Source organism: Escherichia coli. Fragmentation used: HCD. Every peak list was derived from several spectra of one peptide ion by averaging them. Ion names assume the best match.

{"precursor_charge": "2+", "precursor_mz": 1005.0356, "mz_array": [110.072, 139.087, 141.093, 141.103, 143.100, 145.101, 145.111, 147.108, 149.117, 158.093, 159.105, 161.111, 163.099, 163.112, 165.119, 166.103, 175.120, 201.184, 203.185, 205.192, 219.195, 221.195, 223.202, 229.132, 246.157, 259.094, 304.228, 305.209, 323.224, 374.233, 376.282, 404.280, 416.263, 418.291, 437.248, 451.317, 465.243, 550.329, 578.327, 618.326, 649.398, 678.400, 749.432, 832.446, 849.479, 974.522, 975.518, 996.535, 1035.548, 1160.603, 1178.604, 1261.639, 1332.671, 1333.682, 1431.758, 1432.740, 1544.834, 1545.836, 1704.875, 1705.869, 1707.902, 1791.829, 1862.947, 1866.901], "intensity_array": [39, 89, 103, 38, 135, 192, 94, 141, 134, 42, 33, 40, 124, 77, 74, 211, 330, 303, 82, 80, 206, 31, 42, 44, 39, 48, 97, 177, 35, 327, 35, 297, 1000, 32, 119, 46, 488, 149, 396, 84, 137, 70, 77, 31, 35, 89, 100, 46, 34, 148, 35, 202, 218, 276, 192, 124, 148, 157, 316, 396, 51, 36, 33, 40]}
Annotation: 416.263 y(4) | 465.243 b(1) | 578.327 b(2) | 175.120 y(1) | 1333.682 y(14) iso1 | 1332.671 y(14) | 1261.639 y(13) | 1431.758 y(15) | 305.209 intact tag | 1545.836 y(16) iso1 | 550.329 a(2) | 1160.603 y(12) | 1544.834 y(16) | 649.398 a(3) | 1432.740 y(15) iso1 | 437.248 a(1) | 975.518 y(10) iso1 | 974.522 y(10) | 618.326 y(6) | 996.535 precursor-NH3 2+ | 229.132 y(2)-NH3 | 158.093 y(1)-NH3 | 246.157 y(2) | 849.479 b(5) | 1035.548 b(7) | 832.446 y(8)
Call: [iTRAQ8plex]-C[Carbamidomethyl]LVATGEAATISDGLAR
ID confidence: very strong, 99%
Runners-up: none
Matched intensity: 53%
Protein's organism: Escherichia coli
Order not shown by the fragments: G6-E7, T10-I11, S12-D13, G14-L15